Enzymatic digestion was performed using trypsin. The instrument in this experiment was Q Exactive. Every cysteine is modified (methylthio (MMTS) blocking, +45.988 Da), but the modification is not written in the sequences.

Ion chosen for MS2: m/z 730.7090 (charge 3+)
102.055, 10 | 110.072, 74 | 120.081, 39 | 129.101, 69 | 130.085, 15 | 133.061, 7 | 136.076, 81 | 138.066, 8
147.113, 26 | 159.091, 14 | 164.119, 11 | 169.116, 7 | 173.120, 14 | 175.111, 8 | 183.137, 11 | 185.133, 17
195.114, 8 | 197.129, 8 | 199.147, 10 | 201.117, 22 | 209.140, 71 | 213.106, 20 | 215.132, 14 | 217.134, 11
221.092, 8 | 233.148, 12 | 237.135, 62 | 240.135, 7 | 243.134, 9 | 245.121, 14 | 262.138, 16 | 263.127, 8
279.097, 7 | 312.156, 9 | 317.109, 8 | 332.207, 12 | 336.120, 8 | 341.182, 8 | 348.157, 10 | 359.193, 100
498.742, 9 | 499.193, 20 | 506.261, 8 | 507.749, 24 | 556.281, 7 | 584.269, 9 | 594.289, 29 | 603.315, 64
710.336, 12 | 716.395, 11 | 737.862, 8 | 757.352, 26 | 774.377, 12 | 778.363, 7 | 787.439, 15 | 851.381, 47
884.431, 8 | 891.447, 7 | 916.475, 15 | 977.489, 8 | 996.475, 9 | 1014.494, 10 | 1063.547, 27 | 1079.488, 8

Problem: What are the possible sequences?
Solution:
1. HVLEDYKEIFEALPFPDK 99%

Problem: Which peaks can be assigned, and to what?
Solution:
- y1, 147.113
- y2, 262.138
- y3, 359.193
- y4, 506.261
- y5, 603.315
- y6, 716.395
- y7, 787.439
- y8, 916.475
- y9, 1063.547
- y16++, 977.489
- b2, 237.135
- b4++, 240.135
- b5, 594.289
- b6, 757.352
- b8, 1014.494
- b8++, 507.749
- b12++, 737.862
- y1-H2O, 129.101
- y1-NH3, 130.085
- y3-H2O, 341.182
- y4-NH3++, 245.121
- b3-H2O, 332.207
- b8-H2O, 996.475
- b8-H2O++, 498.742
- a2, 209.140
- internal LE, 243.134
- internal DY, 279.097
- internal FEA, 348.157
- imm. E, 102.055
- imm. H, 110.072
- imm. F, 120.081
- imm. Y, 136.076